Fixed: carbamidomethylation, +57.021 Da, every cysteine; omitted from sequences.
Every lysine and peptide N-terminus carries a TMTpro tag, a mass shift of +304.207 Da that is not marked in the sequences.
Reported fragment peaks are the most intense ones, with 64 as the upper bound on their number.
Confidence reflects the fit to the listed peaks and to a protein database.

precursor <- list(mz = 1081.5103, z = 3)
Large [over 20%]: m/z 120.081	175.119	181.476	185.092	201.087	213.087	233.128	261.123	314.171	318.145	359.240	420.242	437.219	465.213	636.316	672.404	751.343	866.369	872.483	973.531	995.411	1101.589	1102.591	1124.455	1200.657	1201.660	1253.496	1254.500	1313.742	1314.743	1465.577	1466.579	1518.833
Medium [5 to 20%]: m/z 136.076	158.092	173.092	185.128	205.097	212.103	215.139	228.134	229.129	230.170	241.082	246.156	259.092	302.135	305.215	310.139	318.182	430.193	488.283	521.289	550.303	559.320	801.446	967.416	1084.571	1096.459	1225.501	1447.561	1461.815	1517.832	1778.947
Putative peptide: DTDDDEEEPDPYGFIVQTAEIAEIAR
Conf.: 99%
Calculated mass: 3241.5111 Da
Mass error: -0.6 ppm
Intensity explained: 81%
Cleavages seen: 22 of 25
Observed mass: 3241.509 Da
Order not shown by the fragments: P9-D10, P11-Y12, G13-F14
Ions assigned: 233.128 = int PY-CO | 866.369 = b5 | 213.087 = int PD | 318.145 = int PYG | 175.119 = y1 | 1254.500 = b8 isotope | 995.411 = b6 | 1253.496 = b8 | 1124.455 = b7 | 1200.657 = y11 | 1102.591 = y10 isotope | 751.343 = b4 | 973.531 = y9 | 261.123 = int PY | 420.242 = b1 | 1101.589 = y10 | 636.316 = b3 | 872.483 = y8 | 359.240 = y3 | 672.404 = y6 | 465.213 = int PYGF | 1466.579 = b10 isotope | 120.081 = imm F | 1313.742 = y12 | 185.092 = int PD-CO | 314.171 = int AEI | 201.087 = int AE | 1465.577 = b10 | 488.283 = y4 | 559.320 = y5 | 246.156 = y2 | 801.446 = y7 | 1084.571 = y10-NH3 | 136.076 = imm Y | 1096.459 = a7 | 1225.501 = a8 | 302.135 = int TAE | 228.134 = int VQ | 430.193 = int QTAE | 173.092 = int TA | 521.289 = b2 | 1447.561 = b10-H2O | 967.416 = a6 | 229.129 = y2-NH3 | 1517.832 = y14 | 318.182 = int GFI | 305.215 = intact tag | 158.092 = y1-NH3 | 241.082 = int EE-H2O | 259.092 = int EE | 310.139 = int PDP | 205.097 = int GF | 185.128 = int IA

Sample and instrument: Species in the dataset: Homo sapiens and Mus musculus. Experimental condition: run type: fraction series; material: hippocampus; tmt channels: wild type and Crbn knockout mice (4 each); fraction: 14. Proteins were proteolysed with trypsin. Instrument and fragmentation method: Orbitrap Eclipse, HCD.